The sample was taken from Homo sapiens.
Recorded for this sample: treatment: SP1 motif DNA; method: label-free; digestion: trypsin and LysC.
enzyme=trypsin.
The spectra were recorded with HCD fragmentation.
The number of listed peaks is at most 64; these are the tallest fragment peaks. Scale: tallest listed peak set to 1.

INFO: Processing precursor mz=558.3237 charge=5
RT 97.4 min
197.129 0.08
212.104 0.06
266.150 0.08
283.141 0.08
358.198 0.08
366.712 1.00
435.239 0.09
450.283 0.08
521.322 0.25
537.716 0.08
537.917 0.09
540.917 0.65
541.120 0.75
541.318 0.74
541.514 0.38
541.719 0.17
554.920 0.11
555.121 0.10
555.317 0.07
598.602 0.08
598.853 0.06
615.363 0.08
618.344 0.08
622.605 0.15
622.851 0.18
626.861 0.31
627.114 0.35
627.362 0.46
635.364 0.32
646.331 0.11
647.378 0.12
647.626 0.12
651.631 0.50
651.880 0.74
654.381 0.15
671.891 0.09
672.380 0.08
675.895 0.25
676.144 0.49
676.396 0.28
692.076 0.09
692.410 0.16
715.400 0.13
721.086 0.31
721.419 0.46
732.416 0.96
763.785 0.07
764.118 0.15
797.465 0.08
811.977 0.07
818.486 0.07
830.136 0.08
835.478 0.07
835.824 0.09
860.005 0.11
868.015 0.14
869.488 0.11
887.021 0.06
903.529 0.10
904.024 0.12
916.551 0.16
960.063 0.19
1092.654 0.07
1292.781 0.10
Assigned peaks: 266.150 b3-H2O, 283.141 int(PNA), 358.198 y6-NH3++, 366.712 y6++, 435.239 y7++, 450.283 y3, 521.322 y4, 540.917 y23^5, 541.120 y23^5 isotope, 541.318 y23^5 2nd isotope, 541.514 y23^5 3rd isotope, 554.920 parent-NH3^5, 555.121 parent-NH3^5 isotope, 555.317 parent-NH3^5 2nd isotope, 618.344 y5-NH3, 627.362 y11++, 635.364 y5, 654.381 y16+++, 692.076 y17+++, 692.410 y17+++ isotope, 721.086 y18+++, 721.419 y18+++ isotope, 732.416 y6, 763.785 y19+++, 764.118 y19+++ isotope, 797.465 y20+++, 835.478 y21+++, 903.529 b16++, 904.024 b16++ isotope, 960.063 b17++
Top hit: SPVNTKSLFKRLYSLALHPNAFKR (99%)
Molecular formula: C129H207N37O32
Calculated mass: 2786.5708 Da
Backbone bonds with an ion: 14 of 23
Protein: DNA-dependent protein kinase catalytic subunit (PRKDC, P78527)
Position in protein: 1052-1075
Taxon: Homo sapiens
Precursor neutral mass: 2786.582 Da